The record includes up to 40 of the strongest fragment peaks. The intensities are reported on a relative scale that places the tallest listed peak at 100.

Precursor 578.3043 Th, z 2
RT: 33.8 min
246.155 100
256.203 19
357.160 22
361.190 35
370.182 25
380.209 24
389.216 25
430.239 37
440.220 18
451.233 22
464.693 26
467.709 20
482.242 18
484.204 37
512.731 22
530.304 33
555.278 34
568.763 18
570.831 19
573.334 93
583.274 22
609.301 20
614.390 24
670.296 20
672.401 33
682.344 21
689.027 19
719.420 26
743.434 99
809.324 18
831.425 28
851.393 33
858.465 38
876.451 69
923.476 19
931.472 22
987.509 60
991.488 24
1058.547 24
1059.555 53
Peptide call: PAEDAVVLDAR (0.99)
Modified residues: none
Calculated monoisotopic mass: 1154.5932 Da
Explained intensity: 43%
Bonds covered: 8 of 10
From protein: Cobyric acid synthase (cobQ, A0A0H3C8A6)
Position in protein: 233-243
Taxon: Caulobacter vibrioides
Peptide ends: one end was not made by the enzyme
Order not shown by the fragments: L8-D9, A10-R11
Labelled peaks: 246.155 y2+, 573.334 y5+, 672.401 y6+, 743.434 y7+, 858.465 y8+, 987.509 y9+, 1058.547 y10+, 484.204 b5+, 583.274 b6+, 682.344 b7+, 555.278 a6+

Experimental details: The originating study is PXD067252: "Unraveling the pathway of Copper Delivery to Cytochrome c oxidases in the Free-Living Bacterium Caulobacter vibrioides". Species: Caulobacter vibrioides NA1000. Peptides were generated by digestion with trypsin. Measured on timsTOF Pro.